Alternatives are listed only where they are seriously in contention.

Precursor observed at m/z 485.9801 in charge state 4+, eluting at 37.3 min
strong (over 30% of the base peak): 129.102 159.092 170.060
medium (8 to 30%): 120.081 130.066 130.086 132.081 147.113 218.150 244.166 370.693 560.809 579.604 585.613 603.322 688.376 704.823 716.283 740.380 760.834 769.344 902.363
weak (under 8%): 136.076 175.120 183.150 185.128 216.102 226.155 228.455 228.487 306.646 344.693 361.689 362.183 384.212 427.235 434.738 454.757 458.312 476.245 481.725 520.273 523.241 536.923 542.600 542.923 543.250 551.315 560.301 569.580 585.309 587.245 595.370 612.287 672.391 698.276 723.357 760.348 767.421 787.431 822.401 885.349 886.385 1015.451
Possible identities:
  WEAERDDWLHNRDAK - 0.99
Mods: none | Molecular formula: C84H121N27O27 | Monoisotopic mass: 1939.8925 Da | Mass error: -0.6 ppm | Share of listed intensity explained: 39% | Measured neutral mass: 1939.891 Da | Order not fixed by the main ion series: A3-D7, N11-D13
Annotation: 129.102 = y1-18 | 130.086 = y1-17 | 147.113 = y1 | 159.092 = imm. W | 218.150 = y2 | 361.689 = y6-18(2+) | 362.183 = y6-17(2+) | 370.693 = y6(2+) | 427.235 = y7(2+) | 481.725 = precursor-17(4+) | 520.273 = y8(2+) | 523.241 = int HNRD | 542.600 = y13(3+) | 585.309 = y5-18 | 585.613 = y14(3+) | 603.322 = y5 | 723.357 = y6-17 | 740.380 = y6 | 902.363 = b7

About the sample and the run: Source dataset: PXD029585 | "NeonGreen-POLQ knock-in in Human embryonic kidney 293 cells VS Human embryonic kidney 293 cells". Biological source: Homo sapiens. Sample conditions: strain: HEK-293T; material: nuclear extract; extract: mNeonGreen-Trap immunoprecipitation. The protein sample was treated with trypsin for digestion. Measured on Orbitrap Exploris 480 (HCD).